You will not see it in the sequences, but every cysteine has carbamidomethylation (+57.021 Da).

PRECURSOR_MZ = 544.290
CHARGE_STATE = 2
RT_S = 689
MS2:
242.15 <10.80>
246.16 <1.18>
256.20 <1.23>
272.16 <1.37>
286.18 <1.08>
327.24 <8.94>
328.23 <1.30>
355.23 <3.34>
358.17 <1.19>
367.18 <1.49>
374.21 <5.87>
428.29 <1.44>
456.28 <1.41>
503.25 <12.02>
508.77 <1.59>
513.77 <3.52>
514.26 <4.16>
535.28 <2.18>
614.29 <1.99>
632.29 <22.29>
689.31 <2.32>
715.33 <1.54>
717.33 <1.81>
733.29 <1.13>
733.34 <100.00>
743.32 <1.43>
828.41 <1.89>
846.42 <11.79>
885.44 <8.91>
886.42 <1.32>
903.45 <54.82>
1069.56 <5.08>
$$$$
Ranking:
* ALGITEEQAR - 99%
Mods: none
Calculated mass: 1086.5669 Da
Explained intensity: 92%
Ion assignments: 242.15: b3, 246.16: y2, 272.16: int(GIT), 327.24: a4, 355.23: b4, 358.17: y6-H2O++, 367.18: y6++, 374.21: y3, 428.29: a5, 456.28: b5, 503.25: y4, 508.77: y9++, 535.28: precursor-H2O++, 614.29: y5-H2O, 632.29: y5, 715.33: y6-H2O, 733.34: y6, 828.41: y7-H2O, 846.42: y7, 885.44: y8-H2O, 886.42: y8-NH3, 903.45: y8

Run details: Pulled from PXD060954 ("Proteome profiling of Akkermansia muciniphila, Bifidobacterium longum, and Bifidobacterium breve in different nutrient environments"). The sample was sourced from Akkermansia muciniphila ATCC BAA-835. Experimental condition: strain: ATCC BAA-835; treatment: monoculture; medium: BHI base medium; material: cell pellet; time: 24 h. Digest: trypsin. Instrument | timsTOF Pro.